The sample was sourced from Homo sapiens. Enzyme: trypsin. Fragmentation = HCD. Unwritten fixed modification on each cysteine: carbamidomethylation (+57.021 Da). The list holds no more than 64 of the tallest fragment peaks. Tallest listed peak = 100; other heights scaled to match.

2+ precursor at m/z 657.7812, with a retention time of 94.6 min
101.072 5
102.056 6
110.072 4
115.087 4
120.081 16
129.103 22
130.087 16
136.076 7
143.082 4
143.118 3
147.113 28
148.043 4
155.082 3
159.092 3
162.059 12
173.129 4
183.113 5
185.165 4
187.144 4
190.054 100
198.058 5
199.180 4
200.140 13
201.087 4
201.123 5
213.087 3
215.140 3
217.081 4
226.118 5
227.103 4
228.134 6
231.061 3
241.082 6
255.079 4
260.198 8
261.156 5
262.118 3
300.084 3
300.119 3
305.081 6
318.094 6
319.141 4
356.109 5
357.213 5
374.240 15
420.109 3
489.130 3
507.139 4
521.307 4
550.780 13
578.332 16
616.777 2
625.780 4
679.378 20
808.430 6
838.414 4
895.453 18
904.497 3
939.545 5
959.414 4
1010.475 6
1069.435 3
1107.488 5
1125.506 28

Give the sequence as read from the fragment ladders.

The 2+ precursor at m/z 657.7812 corresponds to a neutral mass of 1313.548 Da.

The y ladder begins at 19.018 (water plus a proton) and is read from the C-terminus:
y1 147.113: +128.095 = K
y2 260.198: +113.085 = L/I
y3 374.240: +114.042 = N
y4 521.307: +147.067 = F
y5 578.332: +57.025 = G
y6 679.378: +101.046 = T
y8 895.453: +216.075 = maybe D + T, or E + S; order not shown
y9 1010.475: +115.022 = D
y10 1125.506: +115.031 = D
Subtract the last y ion from the whole peptide (MH+): 189.05 = M(+15.99) with the terminal +42.01

b ions, from the N-terminus, starting at a proton (1.007):
b1 190.054: +189.047 = M(+15.99) with the terminal +42.01
b2 305.081: +115.027 = D
b3 420.109: +115.028 = D
b4 507.139: +87.030 = S

Across the two ladders, b 507.139 to the complement of y 679.378: 129.05 = E

(ac)-M(ox)DDSETGFNLK is the matched peptide, and its calculated mass is 1313.545 Da. Note that the steps do not separate L from I.

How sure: very high, 99%
Interpreted peaks: [(147.113, "y1"), (260.198, "y2"), (374.240, "y3"), (521.307, "y4"), (578.332, "y5"), (679.378, "y6"), (895.453, "y8"), (1010.475, "y9"), (1125.506, "y10"), (190.054, "b1"), (305.081, "b2"), (420.109, "b3"), (507.139, "b4"), (129.103, "y1-H2O"), (130.087, "y1-NH3"), (357.213, "y3-NH3"), (1107.488, "y10-H2O"), (241.082, "b2-CH4SO"), (356.109, "b3-CH4SO"), (489.130, "b4-H2O"), (162.059, "a1"), (625.780, "precursor-CH4SO 2+"), (200.140, "internal NL-CO"), (217.081, "internal SE"), (228.134, "internal NL"), (231.061, "internal DD"), (262.118, "internal FN"), (300.084, "internal DDS-H2O"), (318.094, "internal DDS"), (319.141, "internal GFN"), (102.056, "immonium E"), (120.081, "immonium F")]